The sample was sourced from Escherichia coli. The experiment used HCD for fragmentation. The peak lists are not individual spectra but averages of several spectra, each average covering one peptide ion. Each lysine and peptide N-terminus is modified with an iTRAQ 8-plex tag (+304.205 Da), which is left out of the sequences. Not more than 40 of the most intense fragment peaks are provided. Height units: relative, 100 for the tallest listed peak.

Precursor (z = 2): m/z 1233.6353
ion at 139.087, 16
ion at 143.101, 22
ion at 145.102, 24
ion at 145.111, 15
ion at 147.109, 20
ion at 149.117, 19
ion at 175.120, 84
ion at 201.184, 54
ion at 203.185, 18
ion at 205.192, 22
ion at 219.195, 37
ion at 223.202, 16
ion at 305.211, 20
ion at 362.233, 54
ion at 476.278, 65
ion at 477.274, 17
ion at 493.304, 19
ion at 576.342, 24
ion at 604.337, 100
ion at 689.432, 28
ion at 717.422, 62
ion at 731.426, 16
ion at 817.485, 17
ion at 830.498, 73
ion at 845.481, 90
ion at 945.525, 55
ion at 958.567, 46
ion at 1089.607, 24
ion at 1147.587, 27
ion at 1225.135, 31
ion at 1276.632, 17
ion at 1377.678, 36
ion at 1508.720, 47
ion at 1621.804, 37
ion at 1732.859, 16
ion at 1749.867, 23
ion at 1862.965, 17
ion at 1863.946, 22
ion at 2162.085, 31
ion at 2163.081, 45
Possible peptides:
1. GNQLQLMTESDDVMQALIR (very high)
Formula: C96[13C]7H176N29[15N]O35S2
Theoretical neutral mass: 2465.2561 Da
Intensity explained: 80%
Bond coverage: 13 of 18
Order taken from the database: S10-D11, M14-I18
Ions assigned: [(604.34, "b3"), (845.48, "b5"), (175.12, "y1"), (830.50, "y7"), (476.28, "b2"), (717.42, "b4"), (945.53, "y8"), (362.23, "b1"), (1508.72, "y13"), (958.57, "b6"), (2163.08, "b17-NH3 M+1"), (1621.80, "y14"), (1377.68, "y12"), (2162.09, "b17-NH3"), (1225.14, "prec-NH3^2+"), (689.43, "a4"), (1147.59, "y10"), (1089.61, "b7"), (576.34, "a3"), (1749.87, "y15"), (1863.95, "y16 M+1"), (305.21, "whole tag"), (817.49, "a5"), (477.27, "b2 M+1"), (1862.97, "y16"), (1276.63, "y11"), (731.43, "y6"), (1732.86, "y15-NH3")]